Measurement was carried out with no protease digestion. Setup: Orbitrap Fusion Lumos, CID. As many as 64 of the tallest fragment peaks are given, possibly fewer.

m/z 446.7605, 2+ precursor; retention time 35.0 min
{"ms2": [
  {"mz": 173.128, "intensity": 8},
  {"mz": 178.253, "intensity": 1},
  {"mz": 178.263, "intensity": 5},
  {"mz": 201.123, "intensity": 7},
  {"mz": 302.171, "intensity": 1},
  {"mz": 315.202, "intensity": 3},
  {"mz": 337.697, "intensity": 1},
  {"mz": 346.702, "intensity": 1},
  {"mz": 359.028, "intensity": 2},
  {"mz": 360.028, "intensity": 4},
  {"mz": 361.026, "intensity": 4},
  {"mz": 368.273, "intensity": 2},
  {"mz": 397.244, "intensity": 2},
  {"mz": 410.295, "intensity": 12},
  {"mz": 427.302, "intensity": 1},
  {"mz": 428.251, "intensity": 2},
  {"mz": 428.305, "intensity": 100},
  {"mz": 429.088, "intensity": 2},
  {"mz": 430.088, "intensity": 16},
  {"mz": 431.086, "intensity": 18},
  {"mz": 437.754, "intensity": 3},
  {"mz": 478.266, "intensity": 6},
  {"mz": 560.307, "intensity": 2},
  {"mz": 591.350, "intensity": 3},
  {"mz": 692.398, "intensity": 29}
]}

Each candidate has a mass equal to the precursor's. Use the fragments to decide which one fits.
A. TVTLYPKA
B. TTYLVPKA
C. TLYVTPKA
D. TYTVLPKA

TVTLYPKA, choice A. Matching b and y ions: 7 for A, 1 for B, 1 for C and 1 for D.

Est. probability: 99%
Peaks accounted for:
173.128,a2
201.123,b2
302.171,b3
315.202,y3
337.697,y6-H2O++
346.702,y6++
397.244,b4-H2O
437.754,p-H2O++
478.266,y4
560.307,b5-H2O
591.350,y5
692.398,y6